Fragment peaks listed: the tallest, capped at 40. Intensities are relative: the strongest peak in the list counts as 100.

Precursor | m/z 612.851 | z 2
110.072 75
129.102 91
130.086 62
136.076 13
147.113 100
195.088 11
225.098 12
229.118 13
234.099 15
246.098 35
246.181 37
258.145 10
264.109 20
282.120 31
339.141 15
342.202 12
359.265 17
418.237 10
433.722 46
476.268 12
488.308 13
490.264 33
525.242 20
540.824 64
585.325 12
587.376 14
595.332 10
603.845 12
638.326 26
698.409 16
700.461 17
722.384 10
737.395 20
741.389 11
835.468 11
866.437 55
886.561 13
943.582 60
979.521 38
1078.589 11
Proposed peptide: GSHGK(+58.01)IVELVK 0.75
Ion assignments:
110.072,immonium H
129.102,y1-H2O
130.086,y1-NH3
147.113,y1
195.088,internal HG
225.098,internal SH
229.118,internal VE
246.181,y2
264.109,b3-H2O
282.120,b3
339.141,b4
342.202,internal IVE
359.265,y3
433.722,b8 2+
488.308,y4
490.264,b9 2+
525.242,b5
540.824,y9 2+
587.376,y5
603.845,p-H2O 2+
638.326,b6
700.461,y6
737.395,b7
866.437,b8
886.561,y7
943.582,y8
979.521,b9
1078.589,b10

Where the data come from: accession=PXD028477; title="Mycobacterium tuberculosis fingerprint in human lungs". The study's record names Homo sapiens and Mycobacterium tuberculosis H37Rv. Sample conditions: material: exhaled breath condensate; extract: total protein, trypsin digest. Proteins were subjected to digestion with trypsin. Tandem mass spectra were obtained on Q Exactive HF-X.